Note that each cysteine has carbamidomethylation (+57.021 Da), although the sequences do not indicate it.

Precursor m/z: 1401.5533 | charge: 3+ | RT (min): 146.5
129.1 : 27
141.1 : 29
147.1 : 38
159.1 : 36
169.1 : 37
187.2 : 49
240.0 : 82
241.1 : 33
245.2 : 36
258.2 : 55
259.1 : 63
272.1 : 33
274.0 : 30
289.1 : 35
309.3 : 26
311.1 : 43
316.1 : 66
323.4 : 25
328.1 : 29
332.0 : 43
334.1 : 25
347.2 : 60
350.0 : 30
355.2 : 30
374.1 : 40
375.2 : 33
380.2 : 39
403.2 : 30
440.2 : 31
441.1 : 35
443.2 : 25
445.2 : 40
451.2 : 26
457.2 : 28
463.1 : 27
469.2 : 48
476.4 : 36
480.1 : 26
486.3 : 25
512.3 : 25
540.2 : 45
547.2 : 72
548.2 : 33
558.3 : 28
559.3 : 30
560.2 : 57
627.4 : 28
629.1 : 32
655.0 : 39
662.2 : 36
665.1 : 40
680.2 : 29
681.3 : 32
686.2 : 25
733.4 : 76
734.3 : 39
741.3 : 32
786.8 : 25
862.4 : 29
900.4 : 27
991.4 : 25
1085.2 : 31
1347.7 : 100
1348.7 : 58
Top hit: ADEFDSFPAASAAAAEEEEDDDVDLFGS[Phospho]DDEEADAEAEK (confidence 85%); alternatively anything else (confidence 15%)
PTMs: phosphorylation on S28 | Calculated mass: 4201.5969 Da | Cleavages seen: 12 of 38 | Precursor neutral mass: 4201.638 Da | Order not fixed by the main ion series: A1-D2, D5-D21, D22-D30, A37-E38
Peak identities:
y_7 733.4
y_5 547.2
b_3 316.1
y_3 347.2
b_5-H2O 560.2
b_2 187.2
y_7 isotope 734.3
y_1 147.1
b_2-H2O 169.1
y_4 476.4
a_2 159.1
y_6 662.2
y_5 isotope 548.2
b_21^2 1085.2
y_8 862.4
b_4 463.1
y_1-H2O 129.1
y_9 991.4

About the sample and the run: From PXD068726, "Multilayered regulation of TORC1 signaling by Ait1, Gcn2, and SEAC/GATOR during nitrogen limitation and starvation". Species of origin: Saccharomyces cerevisiae. Enzyme used for proteolysis: trypsin. Instrument of acquisition: Orbitrap Fusion Lumos. Expect fragment mass errors of up to 0.5 m/z.